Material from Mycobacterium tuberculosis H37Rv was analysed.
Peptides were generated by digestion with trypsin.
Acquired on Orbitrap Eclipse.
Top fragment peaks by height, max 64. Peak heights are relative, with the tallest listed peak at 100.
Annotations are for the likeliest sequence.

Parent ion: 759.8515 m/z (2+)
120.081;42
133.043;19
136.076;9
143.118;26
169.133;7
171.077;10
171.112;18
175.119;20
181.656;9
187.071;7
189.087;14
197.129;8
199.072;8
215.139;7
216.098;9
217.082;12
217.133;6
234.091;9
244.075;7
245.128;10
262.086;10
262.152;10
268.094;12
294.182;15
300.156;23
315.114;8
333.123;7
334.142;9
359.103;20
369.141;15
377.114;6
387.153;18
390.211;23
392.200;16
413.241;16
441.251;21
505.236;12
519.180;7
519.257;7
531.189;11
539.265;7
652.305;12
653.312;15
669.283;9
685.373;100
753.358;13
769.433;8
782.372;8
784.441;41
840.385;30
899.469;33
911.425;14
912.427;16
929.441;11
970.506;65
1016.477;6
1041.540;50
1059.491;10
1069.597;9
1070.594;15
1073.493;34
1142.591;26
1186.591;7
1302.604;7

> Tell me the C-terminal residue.
That is lysine (K).

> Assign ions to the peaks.
120.081 -> imm F | 133.043 -> imm C(cam) | 169.133 -> internal VP-CO | 187.071 -> internal AD | 189.087 -> a2 | 197.129 -> internal VP | 199.072 -> b2-H2O | 217.082 -> b2 | 217.133 -> internal PF-CO | 234.091 -> internal TC(+57.02)-CO | 244.075 -> internal TC(+57.02)-H2O | 245.128 -> internal PF | 262.086 -> internal TC(+57.02) | 294.182 -> y2 | 315.114 -> internal C(+57.02)TA-H2O | 333.123 -> internal C(+57.02)TA | 359.103 -> b3-H2O | 377.114 -> b3 | 392.200 -> internal PFF | 441.251 -> y3 | 531.189 -> b5-H2O | 539.265 -> internal PFFF | 685.373 -> y5 | 784.441 -> y6 | 899.469 -> y7 | 970.506 -> y8 | 1041.540 -> y9 | 1142.591 -> y10

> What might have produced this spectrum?
DTC(+57.02)TAADVPFFFK
Probability correct: 99%
Probable second peptide in the scan: AVEIVGQAMTTDFASTFDGSAR/3 at m/z 758.70, with 171.112 -> b2 | 175.119 -> y1 | 300.156 -> b3 | 390.211 -> y4 | 413.241 -> b4 | 505.236 -> y5 | 652.305 -> y6 | 753.358 -> y7 | 840.385 -> y8 | 911.425 -> y9